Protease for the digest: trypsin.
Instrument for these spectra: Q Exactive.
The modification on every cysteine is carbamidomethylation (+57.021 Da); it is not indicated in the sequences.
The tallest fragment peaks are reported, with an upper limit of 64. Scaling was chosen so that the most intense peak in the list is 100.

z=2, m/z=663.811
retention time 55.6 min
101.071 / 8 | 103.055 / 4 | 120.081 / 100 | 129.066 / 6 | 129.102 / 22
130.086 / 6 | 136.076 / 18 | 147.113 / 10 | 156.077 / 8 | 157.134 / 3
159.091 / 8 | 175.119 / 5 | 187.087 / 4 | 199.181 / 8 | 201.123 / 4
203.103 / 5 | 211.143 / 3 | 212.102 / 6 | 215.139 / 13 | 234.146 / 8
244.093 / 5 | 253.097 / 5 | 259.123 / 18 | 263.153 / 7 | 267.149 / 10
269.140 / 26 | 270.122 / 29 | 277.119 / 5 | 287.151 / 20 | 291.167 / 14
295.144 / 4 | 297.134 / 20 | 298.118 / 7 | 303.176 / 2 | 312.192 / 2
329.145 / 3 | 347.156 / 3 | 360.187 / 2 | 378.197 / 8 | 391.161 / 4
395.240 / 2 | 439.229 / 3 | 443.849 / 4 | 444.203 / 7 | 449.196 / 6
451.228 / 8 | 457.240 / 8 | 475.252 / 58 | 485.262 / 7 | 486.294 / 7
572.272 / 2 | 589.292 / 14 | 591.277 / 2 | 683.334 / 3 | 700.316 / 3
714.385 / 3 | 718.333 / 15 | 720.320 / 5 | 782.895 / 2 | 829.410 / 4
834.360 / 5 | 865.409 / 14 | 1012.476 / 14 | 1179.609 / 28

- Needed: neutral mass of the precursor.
  By the relation M = (m/z − 1.00728) × 2, M is 1325.607 Da.

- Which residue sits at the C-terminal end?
  Lysine, i.e. K.

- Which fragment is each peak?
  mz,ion
101.07,a1
120.08,immonium F
129.10,y1-H2O
130.09,y1-NH3
147.11,y1
159.09,immonium W
212.10,internal-NP
234.15,y2
244.09,internal-EN
267.15,internal-FF-CO
277.12,internal-FE
287.15,a2
291.17,y3
295.14,internal-FF
297.13,b2-H2O
298.12,b2-NH3
329.15,internal-PSGS
360.19,y4-H2O
378.20,y4
391.16,internal-FEN
444.20,b3-H2O
457.24,y5-H2O
475.25,y5
572.27,y6-NH3
589.29,y6
591.28,b4-H2O
700.32,y7-H2O
718.33,y7
720.32,b5-H2O
834.36,b6-H2O
865.41,y8
1012.48,y9

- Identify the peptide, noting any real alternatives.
  QWFFENPSGSK (prob. 0.99)

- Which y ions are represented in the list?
  y1, y2, y3, y4, y5, y6, y7, y8 and y9.

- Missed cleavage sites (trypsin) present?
  Count: 0.

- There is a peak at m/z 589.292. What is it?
  Identity of m/z 589.292: y6 - the last 6 residues (NPSGSK), charge 1+.

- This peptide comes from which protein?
  Ig-like domain-containing protein (FUT82_04270, A0AAE6IS66, Treponema phagedenis), residues 2184 to 2194; the same sequence is also encoded elsewhere (other genes: 1).